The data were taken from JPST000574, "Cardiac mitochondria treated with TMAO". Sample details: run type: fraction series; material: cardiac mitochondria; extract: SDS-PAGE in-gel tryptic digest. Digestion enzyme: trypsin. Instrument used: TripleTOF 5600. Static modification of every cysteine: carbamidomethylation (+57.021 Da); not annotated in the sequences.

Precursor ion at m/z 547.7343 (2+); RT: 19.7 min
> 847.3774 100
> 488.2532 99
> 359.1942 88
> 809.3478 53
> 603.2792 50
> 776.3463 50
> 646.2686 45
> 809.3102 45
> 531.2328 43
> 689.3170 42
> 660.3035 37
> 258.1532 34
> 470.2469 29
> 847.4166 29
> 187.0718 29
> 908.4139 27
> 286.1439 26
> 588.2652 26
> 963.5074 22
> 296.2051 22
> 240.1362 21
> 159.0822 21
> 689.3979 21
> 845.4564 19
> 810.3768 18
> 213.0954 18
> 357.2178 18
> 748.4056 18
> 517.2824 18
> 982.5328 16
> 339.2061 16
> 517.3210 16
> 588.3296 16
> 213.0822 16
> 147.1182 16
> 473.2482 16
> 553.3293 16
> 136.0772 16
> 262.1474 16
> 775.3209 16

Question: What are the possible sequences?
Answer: GEVYDGDPDK - 99%

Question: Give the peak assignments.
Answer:
y3	359.1942
y6	646.2686
y5	531.2328
b2	187.0718
y8	908.4139
b3	286.1439
Y immonium	136.0772

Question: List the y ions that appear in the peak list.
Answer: y3, y5, y6 and y8.